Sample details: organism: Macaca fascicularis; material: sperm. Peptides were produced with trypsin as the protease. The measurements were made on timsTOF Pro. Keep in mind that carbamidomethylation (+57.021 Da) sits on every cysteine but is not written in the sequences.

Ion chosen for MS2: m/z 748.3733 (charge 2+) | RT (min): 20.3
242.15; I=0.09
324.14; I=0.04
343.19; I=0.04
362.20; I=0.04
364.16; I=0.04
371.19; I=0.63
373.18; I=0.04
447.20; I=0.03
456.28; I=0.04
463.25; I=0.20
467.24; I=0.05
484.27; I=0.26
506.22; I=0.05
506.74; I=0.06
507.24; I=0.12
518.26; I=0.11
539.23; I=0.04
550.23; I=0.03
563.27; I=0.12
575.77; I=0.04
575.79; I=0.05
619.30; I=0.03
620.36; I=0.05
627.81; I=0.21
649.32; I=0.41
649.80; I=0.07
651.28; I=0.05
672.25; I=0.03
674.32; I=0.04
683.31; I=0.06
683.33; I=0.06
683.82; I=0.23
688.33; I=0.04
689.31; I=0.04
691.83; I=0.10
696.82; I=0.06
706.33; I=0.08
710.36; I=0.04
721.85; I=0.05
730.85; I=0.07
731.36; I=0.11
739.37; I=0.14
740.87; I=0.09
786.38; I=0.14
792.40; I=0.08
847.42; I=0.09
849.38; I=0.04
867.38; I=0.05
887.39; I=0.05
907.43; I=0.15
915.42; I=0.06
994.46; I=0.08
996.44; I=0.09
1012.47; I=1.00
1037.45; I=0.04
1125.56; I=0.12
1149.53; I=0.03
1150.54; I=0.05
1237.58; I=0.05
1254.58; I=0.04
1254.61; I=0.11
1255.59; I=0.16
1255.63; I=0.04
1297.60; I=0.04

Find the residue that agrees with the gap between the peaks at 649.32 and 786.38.
It works out to 137.06, which fits histidine (H) (residue mass 137.06).

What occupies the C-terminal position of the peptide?
Lysine, i.e. K.

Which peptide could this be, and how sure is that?
#1 LQELPEHWTNTK, probability 0.99

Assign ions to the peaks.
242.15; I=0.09 [b2]
324.14; I=0.04 [internal HW]
343.19; I=0.04 [a3]
362.20; I=0.04 [y3]
364.16; I=0.04 [internal PEH]
371.19; I=0.63 [b3]
373.18; I=0.04 [n/a]
447.20; I=0.03 [n/a]
456.28; I=0.04 [a4]
463.25; I=0.20 [y4]
467.24; I=0.05 [b4-NH3]
484.27; I=0.26 [b4]
506.22; I=0.05 [n/a]
506.74; I=0.06 [y8^2]
507.24; I=0.12 [n/a]
518.26; I=0.11 [n/a]
539.23; I=0.04 [internal HWTN]
550.23; I=0.03 [internal PEHW]
563.27; I=0.12 [y9^2]
575.77; I=0.04 [n/a]
575.79; I=0.05 [n/a]
619.30; I=0.03 [y10-NH3^2]
620.36; I=0.05 [n/a]
627.81; I=0.21 [y10^2]
649.32; I=0.41 [y5]
649.80; I=0.07 [n/a]
651.28; I=0.05 [internal PEHWT]
672.25; I=0.03 [n/a]
674.32; I=0.04 [n/a]
683.31; I=0.06 [y11-NH3^2]
683.33; I=0.06 [n/a]
683.82; I=0.23 [n/a]
688.33; I=0.04 [n/a]
689.31; I=0.04 [n/a]
691.83; I=0.10 [y11^2]
696.82; I=0.06 [n/a]
706.33; I=0.08 [n/a]
710.36; I=0.04 [b6]
721.85; I=0.05 [n/a]
730.85; I=0.07 [n/a]
731.36; I=0.11 [n/a]
739.37; I=0.14 [p-H2O^2]
740.87; I=0.09 [n/a]
786.38; I=0.14 [y6]
792.40; I=0.08 [n/a]
847.42; I=0.09 [b7]
849.38; I=0.04 [n/a]
867.38; I=0.05 [n/a]
887.39; I=0.05 [n/a]
907.43; I=0.15 [n/a]
915.42; I=0.06 [y7]
994.46; I=0.08 [y8-H2O]
996.44; I=0.09 [n/a]
1012.47; I=1.00 [y8]
1037.45; I=0.04 [n/a]
1125.56; I=0.12 [y9]
1149.53; I=0.03 [n/a]
1150.54; I=0.05 [n/a]
1237.58; I=0.05 [y10-NH3]
1254.58; I=0.04 [n/a]
1254.61; I=0.11 [y10]
1255.59; I=0.16 [n/a]
1255.63; I=0.04 [n/a]
1297.60; I=0.04 [n/a]

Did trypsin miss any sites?
None were missed.

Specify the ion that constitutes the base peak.
The peak at m/z 1012.47 belongs to y8, i.e. the last 8 residues (PEHWTNTK), charge 1+.